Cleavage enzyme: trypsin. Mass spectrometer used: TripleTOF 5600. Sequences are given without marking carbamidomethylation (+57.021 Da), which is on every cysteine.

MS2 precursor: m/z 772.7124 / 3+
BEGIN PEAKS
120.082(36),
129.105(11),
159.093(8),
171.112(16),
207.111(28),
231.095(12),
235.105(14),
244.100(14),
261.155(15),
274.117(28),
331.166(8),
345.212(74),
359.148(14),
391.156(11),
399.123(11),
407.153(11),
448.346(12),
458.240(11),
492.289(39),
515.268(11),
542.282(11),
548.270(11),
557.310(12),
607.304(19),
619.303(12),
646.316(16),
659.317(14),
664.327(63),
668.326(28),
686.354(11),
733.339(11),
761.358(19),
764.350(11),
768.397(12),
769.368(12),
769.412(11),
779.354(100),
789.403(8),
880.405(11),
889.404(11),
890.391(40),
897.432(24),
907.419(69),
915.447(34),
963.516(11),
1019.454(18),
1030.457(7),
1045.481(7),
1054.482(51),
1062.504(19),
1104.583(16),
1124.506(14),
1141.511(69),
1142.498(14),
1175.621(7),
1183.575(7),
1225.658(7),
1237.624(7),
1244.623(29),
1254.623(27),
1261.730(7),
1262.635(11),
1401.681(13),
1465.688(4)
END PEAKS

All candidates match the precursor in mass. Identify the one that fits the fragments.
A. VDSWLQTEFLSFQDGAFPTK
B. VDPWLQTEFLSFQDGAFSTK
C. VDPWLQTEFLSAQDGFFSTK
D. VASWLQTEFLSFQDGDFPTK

D, which is VASWLQTEFLSFQDGDFPTK. How many b and y ions does each candidate match? 2 for A, 0 for B, 1 for C and 17 for D.

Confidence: 0.99
Assigned peaks: {"immonium F": 120.082, "immonium W": 159.093, "b(2)+": 171.112, "int. SF-CO": 207.111, "int. TE": 231.095, "int. SF": 235.105, "int. SW": 274.117, "y(3)+": 345.212, "int. ASWL": 458.240, "y(4)+": 492.289, "b(5)+": 557.310, "y(5)+": 607.304, "y(11)-NH3++": 619.303, "y(6)-H2O+": 646.316, "y(6)+": 664.327, "y(7)-H2O+": 761.358, "b(7)-H2O+": 768.397, "y(7)+": 779.354, "y(15)++": 880.405, "y(8)-H2O+": 889.404, "y(8)-NH3+": 890.391, "b(8)-H2O+": 897.432, "y(8)+": 907.419, "b(8)+": 915.447, "b(9)-NH3+": 1045.481, "y(9)+": 1054.482, "b(9)+": 1062.504, "y(10)-NH3+": 1124.506, "y(10)+": 1141.511, "b(10)+": 1175.621, "b(11)-H2O+": 1244.623, "y(11)+": 1254.623, "b(11)+": 1262.635, "y(12)+": 1401.681}